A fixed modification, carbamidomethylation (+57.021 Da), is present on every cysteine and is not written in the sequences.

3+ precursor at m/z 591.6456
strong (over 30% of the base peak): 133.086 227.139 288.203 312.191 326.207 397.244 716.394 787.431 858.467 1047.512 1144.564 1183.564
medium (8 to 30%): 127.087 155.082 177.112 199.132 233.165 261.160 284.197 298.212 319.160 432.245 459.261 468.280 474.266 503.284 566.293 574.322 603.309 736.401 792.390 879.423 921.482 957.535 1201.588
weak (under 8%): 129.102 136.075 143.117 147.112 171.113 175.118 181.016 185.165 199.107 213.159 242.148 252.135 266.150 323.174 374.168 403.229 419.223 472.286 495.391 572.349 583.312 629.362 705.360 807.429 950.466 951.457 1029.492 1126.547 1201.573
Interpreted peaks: 127.087 (int. GP-CO); 129.102 (y(1)-H2O); 147.112 (y(1)); 155.082 (int. GP); 171.113 (a(2)); 199.107 (b(2)); 233.165 (int. IF-CO); 242.148 (int. ALG); 252.135 (int. GPP); 261.160 (int. IF); 266.150 (int. PPA); 284.197 (a(3)); 312.191 (b(3)); 319.160 (y(3)); 432.245 (y(4)); 459.261 (b(4)); 503.284 (y(5)); 572.349 (b(5)); 574.322 (y(6)); 629.362 (b(6)); 705.360 (y(7)); 792.390 (y(8)); 879.423 (y(9)); 950.466 (y(10)); 1047.512 (y(11)); 1126.547 (y(12)-H2O); 1144.564 (y(12)); 1201.588 (y(13))
ID: [Formyl]-GIIFLGPPASSMAALGDK
ID confidence: 0.85
Mods: formylation on the N-terminus; Chemical formula: C80H129N19O24S; Calculated mass: 1771.9179 Da; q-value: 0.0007; Measured neutral mass: 1771.915 Da; Residues whose order the peaks leave open: G1-I2, G16-D17

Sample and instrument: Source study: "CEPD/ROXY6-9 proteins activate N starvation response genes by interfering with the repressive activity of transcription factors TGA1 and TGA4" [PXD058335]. The sample was taken from Arabidopsis thaliana. Experimental condition: strain: Col-0; material: root; treatment: biotin 150 µM, 1 h; extract: streptavidin pull-down of biotinylated proteins. Digestion enzyme: trypsin. Measured on Q Exactive HF. Fragment m/z values are singly charged equivalents where a charge could be assigned, and as recorded otherwise.